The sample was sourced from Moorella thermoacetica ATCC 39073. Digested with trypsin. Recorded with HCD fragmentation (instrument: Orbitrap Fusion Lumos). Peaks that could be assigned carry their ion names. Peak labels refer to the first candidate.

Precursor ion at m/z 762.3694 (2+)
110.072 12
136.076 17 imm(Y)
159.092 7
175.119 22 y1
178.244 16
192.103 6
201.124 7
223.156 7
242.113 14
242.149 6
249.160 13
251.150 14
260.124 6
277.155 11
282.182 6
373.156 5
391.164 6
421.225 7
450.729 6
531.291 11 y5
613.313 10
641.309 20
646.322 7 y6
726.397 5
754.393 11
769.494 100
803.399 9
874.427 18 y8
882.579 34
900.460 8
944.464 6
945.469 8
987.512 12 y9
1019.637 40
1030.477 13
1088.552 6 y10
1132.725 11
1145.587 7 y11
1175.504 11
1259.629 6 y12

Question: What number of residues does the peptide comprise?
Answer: 14 amino acid residues.

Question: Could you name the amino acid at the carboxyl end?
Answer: Arginine [R].

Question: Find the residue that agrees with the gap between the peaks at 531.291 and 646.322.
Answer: Here the gap is 115.031, a match for aspartate (D) with its residue mass of 115.027.

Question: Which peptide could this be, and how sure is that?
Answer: YTNGTLIDDAVADR [99%]

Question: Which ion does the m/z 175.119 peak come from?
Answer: The peak at m/z 175.119 comes from y1, that is, the last residue (R), charge 1+.

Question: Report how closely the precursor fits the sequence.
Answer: Error in ppm: -1.4 (calculated m/z 762.3705).

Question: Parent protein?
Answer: Radical SAM (Moth_0231, Q2RLX3), residues 208 to 221 (other genes whose proteins hold it: 2).